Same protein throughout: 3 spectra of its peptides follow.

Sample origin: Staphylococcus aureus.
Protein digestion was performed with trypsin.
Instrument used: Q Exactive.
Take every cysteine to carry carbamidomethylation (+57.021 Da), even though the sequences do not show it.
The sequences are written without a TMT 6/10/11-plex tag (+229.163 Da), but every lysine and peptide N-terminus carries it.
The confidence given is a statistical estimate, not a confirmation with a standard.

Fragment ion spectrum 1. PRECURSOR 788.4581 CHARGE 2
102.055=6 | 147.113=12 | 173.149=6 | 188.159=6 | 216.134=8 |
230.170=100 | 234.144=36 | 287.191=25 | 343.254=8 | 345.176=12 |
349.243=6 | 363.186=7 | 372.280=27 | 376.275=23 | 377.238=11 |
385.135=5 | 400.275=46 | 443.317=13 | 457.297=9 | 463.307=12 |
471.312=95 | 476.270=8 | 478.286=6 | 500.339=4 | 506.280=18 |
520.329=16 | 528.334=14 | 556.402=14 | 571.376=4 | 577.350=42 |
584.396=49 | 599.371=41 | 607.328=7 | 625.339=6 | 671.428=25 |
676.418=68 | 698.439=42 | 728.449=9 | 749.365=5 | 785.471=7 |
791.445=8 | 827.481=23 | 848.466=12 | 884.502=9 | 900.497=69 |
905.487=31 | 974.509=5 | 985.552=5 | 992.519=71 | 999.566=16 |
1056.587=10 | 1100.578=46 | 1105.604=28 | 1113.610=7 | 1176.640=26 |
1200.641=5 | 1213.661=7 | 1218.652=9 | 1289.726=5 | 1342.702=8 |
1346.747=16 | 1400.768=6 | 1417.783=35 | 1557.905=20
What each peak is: 376.275 -> y1; 463.307 -> y2; 520.329 -> y3; 577.350 -> y4; 676.418 -> y5; 791.445 -> y6; 848.466 -> y7; 905.487 -> y8; 992.519 -> y9; 1105.604 -> y10; 1176.640 -> y11; 1289.726 -> y12; 287.191 -> b1; 400.275 -> b2; 471.312 -> b3; 584.396 -> b4; 671.428 -> b5; 728.449 -> b6; 785.471 -> b7; 900.497 -> b8; 999.566 -> b9; 1056.587 -> b10; 1113.610 -> b11; 1200.641 -> b12; 974.509 -> y9-18; 372.280 -> a2; 443.317 -> a3; 556.402 -> a4; 230.170 -> intact tag
Possible identities: {"GLAISGGDVGGSK": "99%"}

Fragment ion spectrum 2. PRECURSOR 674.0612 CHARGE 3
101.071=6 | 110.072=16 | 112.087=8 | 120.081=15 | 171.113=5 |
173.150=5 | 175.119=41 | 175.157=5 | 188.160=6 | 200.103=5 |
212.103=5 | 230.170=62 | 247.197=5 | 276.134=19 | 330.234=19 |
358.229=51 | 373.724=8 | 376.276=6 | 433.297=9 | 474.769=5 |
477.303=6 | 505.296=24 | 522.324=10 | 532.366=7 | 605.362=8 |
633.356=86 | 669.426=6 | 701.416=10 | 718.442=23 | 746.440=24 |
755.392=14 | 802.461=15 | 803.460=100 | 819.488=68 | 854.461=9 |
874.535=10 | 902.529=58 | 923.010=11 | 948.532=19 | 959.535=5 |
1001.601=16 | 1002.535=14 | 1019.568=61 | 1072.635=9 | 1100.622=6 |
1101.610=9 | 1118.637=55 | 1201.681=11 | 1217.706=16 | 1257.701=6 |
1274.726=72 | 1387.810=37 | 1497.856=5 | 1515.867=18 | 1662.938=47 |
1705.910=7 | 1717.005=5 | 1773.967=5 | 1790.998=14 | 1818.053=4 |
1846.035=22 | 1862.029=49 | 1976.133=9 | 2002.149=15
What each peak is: 175.119 -> y1; 718.442 -> y4; 819.488 -> y5; 948.532 -> y6; 474.769 -> y6^2; 1019.568 -> y7; 1118.637 -> y8; 1217.706 -> y9; 1274.726 -> y10; 1387.810 -> y11; 1515.867 -> y12; 1662.938 -> y13; 358.229 -> b1; 505.296 -> b2; 633.356 -> b3; 746.440 -> b4; 803.460 -> b5; 902.529 -> b6; 1001.601 -> b7; 1072.635 -> b8; 1201.681 -> b9; 1717.005 -> b12; 1846.035 -> b13; 701.416 -> y4-17; 802.461 -> y5-17; 1002.535 -> y7-17; 1100.622 -> y8-18; 1101.610 -> y8-17; 1257.701 -> y10-17; 1497.856 -> y12-18; 330.234 -> a1; 477.303 -> a2; 605.362 -> a3; 874.535 -> a6; 1818.053 -> a13; 171.113 -> int IG; 276.134 -> int FQ; 101.071 -> imm Q; 112.087 -> imm R-17; 120.081 -> imm F; 230.170 -> intact tag
Possible identities: {"QFQIGVVAETGKER": "99%"}

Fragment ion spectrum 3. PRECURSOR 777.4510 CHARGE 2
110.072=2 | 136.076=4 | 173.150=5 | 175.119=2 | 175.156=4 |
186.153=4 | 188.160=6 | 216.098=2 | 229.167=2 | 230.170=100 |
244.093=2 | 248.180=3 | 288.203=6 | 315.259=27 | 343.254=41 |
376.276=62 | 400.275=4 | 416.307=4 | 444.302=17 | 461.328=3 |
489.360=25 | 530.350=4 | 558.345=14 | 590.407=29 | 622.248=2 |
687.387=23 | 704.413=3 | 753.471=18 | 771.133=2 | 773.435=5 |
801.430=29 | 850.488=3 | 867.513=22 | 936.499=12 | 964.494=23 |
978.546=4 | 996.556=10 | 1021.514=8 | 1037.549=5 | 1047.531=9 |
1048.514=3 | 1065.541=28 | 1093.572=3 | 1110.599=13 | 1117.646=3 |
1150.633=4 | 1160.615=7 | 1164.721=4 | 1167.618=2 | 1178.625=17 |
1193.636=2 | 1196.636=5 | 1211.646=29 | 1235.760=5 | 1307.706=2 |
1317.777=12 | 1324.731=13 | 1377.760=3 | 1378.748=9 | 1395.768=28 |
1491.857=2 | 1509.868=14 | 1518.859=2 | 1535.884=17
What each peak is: 376.276 -> y1; 489.360 -> y2; 590.407 -> y3; 753.471 -> y4; 867.513 -> y5; 996.556 -> y6; 1110.599 -> y7; 1211.646 -> y8; 343.254 -> b1; 444.302 -> b2; 558.345 -> b3; 687.387 -> b4; 801.430 -> b5; 964.494 -> b6; 1065.541 -> b7; 1178.625 -> b8; 850.488 -> y5-17; 978.546 -> y6-18; 1093.572 -> y7-17; 1193.636 -> y8-18; 1047.531 -> b7-18; 1048.514 -> b7-17; 1160.615 -> b8-18; 315.259 -> a1; 416.307 -> a2; 530.350 -> a3; 773.435 -> a5; 936.499 -> a6; 1037.549 -> a7; 1150.633 -> a8; 216.098 -> int TN; 244.093 -> int NE; 136.076 -> imm Y; 230.170 -> intact tag
Possible identities: {"LTNENYTIK": "99%"}

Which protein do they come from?
Aerobic glycerol-3-phosphate dehydrogenase (glpD, Q99UH2).

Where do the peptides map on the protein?
QFQIGVVAETGKER (74-87), LTNENYTIK (214-222), GLAISGGDVGGSK (409-421).

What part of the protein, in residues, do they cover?
Residues covered: 36; residues in the protein: 557; coverage: 6%.